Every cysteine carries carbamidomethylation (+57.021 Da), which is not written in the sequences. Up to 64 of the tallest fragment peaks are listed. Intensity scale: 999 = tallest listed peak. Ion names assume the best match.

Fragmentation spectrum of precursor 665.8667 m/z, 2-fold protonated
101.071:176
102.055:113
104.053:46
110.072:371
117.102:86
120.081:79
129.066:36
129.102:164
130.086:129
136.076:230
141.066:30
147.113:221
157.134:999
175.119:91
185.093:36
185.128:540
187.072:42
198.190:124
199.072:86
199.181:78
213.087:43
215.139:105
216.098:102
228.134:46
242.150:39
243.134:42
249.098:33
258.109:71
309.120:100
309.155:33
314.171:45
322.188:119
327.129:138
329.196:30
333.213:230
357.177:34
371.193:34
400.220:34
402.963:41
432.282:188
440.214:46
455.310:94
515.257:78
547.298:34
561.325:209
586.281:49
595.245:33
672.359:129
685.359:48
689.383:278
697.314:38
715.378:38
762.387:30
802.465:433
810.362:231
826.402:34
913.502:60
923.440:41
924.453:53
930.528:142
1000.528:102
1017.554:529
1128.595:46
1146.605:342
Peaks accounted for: y1 +K (147.113); y3 +SV (333.213); y4 +V (432.282); y5 +E (561.325); y6 +Q (689.383); y7 +L (802.465); y8 +Q (930.528); y9 +S (1017.554); y10 +E (1146.605); b2 +AL (185.128); b3 +E (314.171); y1-H2O (129.102); y1-NH3 (130.086); y6-NH3 (672.359); y8-NH3 (913.502); y9-NH3 (1000.528); y10-H2O (1128.595); a2 (157.134); internal LE-CO (215.139); internal SQ (216.098); internal QL (242.150); internal LE (243.134); internal QE (258.109); internal QEV (357.177); internal LQE (371.193); immonium Q (101.071); immonium E (102.055)
Match: ALESQLQEVSVK
Confidence: 0.99
Modified residues: none | Molecular formula: C57H99N15O21 | Error: +3.6 ppm | Share of listed intensity explained: 66% | Bonds covered: 9 of 11 | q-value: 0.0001 | Observed mass: 1329.719 Da

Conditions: The sample was obtained from Schistosoma mansoni. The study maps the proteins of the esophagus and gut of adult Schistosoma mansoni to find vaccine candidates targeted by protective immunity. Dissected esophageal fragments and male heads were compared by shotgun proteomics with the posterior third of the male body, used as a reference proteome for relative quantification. Sample conditions: material: esophageal fragment; time: adult, 45 days after mouse infection. Proteins were subjected to digestion with trypsin.